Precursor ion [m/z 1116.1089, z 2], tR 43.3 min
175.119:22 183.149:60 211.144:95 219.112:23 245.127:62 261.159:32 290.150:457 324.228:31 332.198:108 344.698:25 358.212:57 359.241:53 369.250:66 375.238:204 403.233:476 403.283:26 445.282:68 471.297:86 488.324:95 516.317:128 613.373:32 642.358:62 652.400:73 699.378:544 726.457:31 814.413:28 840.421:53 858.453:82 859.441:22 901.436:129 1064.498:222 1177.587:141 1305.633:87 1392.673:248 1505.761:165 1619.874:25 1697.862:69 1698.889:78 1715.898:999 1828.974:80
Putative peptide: AAFLLPILSQIYSDGPGEALR
Probability correct: 99%
Modifications: none | Calculated monoisotopic mass: 2230.1998 Da | Intensity explained: 92%
Assignments: y1 175.119, y3 359.241, y6 642.358, y7 699.378, y8 814.413, y9 901.436, y10 1064.498, y11 1177.587, y12 1305.633, y13 1392.673, y14 1505.761, y16 1715.898, y16^2+ 858.453, y17 1828.974, b3 290.150, b4 403.233, b5 516.317, b6 613.373, b7 726.457, y16-NH3 1698.889, a4 375.238, a5 488.324, LP-CO internal 183.149, LP internal 211.144, AF internal 219.112, FL internal 261.159, LLP internal 324.228, AFL internal 332.198, AFLL internal 445.282, FLLP internal 471.297, PILSQI internal 652.400

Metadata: The origin of the sample is Homo sapiens. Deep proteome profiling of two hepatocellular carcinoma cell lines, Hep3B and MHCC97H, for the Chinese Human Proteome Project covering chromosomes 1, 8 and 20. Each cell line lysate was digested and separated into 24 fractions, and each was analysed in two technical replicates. The sample: run type: fraction series; strain: Hep3B; material: cells; health: hepatocellular carcinoma; method: Q Exactive, data-dependent LC-MS/MS; fraction: fraction 21. Fragmentation was done with HCD.